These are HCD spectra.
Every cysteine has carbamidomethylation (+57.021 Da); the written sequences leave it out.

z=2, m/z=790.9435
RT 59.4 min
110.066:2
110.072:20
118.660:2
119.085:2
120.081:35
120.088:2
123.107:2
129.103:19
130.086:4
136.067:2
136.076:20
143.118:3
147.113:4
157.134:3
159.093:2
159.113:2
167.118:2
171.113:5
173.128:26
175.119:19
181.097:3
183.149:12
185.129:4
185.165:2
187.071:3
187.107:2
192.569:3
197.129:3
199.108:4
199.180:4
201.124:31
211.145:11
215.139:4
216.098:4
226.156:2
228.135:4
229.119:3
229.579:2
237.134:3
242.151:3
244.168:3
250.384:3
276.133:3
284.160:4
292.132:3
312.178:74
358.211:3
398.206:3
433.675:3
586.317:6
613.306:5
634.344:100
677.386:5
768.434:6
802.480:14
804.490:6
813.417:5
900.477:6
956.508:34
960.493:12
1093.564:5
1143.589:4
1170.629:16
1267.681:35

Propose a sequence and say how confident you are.
SIIPPLFTVSVDHR (0.99)

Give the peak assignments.
H immonium = 110.072, F immonium = 120.081, internal VS-CO = 159.113, a2 = 173.128, y1 = 175.119, internal IP-CO = 183.149, internal VS = 187.107, b2 = 201.124, internal IP = 211.145, y2 = 312.178, internal PLF = 358.211, y7-H2O^2+ = 398.206, y5 = 613.306, y11^2+ = 634.344, y7 = 813.417, y8 = 960.493, y10 = 1170.629, y11 = 1267.681

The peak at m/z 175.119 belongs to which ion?
m/z: 175.119 | Ion: y1 | Description: the last residue (R), charge 1+